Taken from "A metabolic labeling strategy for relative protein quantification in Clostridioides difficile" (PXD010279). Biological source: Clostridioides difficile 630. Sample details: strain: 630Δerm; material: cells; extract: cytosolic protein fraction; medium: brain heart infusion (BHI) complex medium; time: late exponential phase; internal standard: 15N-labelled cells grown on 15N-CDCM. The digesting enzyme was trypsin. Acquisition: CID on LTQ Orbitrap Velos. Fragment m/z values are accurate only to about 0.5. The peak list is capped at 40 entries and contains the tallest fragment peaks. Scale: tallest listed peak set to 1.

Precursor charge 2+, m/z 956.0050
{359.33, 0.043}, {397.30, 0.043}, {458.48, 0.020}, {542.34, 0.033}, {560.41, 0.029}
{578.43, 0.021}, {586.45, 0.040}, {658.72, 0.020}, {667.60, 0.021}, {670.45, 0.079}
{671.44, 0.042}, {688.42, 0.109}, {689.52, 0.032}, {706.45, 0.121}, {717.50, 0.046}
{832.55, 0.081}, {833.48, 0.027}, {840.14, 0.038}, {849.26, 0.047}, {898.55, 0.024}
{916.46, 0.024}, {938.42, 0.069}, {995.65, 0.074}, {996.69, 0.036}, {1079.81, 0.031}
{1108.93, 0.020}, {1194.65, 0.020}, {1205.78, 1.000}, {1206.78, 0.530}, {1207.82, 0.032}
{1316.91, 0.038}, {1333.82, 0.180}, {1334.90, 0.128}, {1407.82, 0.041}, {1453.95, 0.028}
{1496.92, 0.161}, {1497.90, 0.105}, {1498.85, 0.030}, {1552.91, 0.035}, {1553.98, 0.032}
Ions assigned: y3 (359.33) | y4 (458.48) | y6 (586.45) | y7 (717.50) | y8 (832.55) | y9 (995.65) | y11 (1205.78) | y12 (1333.82) | y12++ (667.60) | y13 (1496.92) | y15++ (849.26) | b5 (578.43) | b6 (706.45) | b9 (1079.81) | b10 (1194.65) | b13 (1453.95) | b14 (1552.91) | y12-NH3 (1316.91) | y15-H2O++ (840.14) | b4-H2O (397.30) | b5-H2O (560.41) | b6-H2O (688.42) | b8-H2O (898.55) | y8 isotope (833.48) | y9 isotope (996.69) | y11 isotope (1206.78) | y12 isotope (1334.90) | y13 isotope (1497.90) | b14 isotope (1553.98)
Leading candidate: LTTVYQPLYDMGAVAIR
How sure: 99%
Modified residues: none; Molecular formula: C87H139N21O25S; Theoretical neutral mass: 1909.9972 Da; Bonds covered: 10 of 16; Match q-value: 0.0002; Protein: Transcriptional regulator, LacI family (ccpA, Q18AR8); Organism: Clostridioides difficile; Observed mass: 1909.995 Da; Stretches of unproven order: L1-T2, T3-V4, P7-L8, G12-A13, A15-R17